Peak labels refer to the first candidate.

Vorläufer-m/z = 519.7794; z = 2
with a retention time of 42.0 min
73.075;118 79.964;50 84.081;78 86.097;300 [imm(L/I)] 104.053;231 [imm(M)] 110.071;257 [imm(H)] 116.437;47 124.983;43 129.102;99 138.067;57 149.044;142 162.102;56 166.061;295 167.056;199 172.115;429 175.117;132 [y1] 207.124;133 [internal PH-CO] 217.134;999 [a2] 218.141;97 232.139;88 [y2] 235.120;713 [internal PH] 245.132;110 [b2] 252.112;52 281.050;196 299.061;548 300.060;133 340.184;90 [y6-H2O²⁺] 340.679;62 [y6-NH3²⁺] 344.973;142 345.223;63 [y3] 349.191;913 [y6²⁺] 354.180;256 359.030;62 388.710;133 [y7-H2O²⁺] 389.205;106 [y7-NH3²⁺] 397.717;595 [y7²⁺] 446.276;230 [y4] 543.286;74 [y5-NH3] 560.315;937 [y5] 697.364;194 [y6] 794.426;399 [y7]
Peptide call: MLPHNTLGR [99%]
Chemical formula: C44H75N15O12S
Error: +0.2 ppm
Matched intensity: 69%
Bonds covered: 7 of 8
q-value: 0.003
From protein: Large ribosomal subunit protein uL13 (rplM, A0A0H2UNF0)
Cleavage: one end was not made by the enzyme
Order not shown by the fragments: M1-L2

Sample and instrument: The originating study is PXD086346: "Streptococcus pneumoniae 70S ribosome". The sample originates from Streptococcus pneumoniae TIGR4. The sample: strain: TIGR4; material: purified 70S ribosome; genotype: wild type; extract: in-gel trypsin digest, three gel slices. enzyme=trypsin. The spectra were recorded on Q Exactive HF.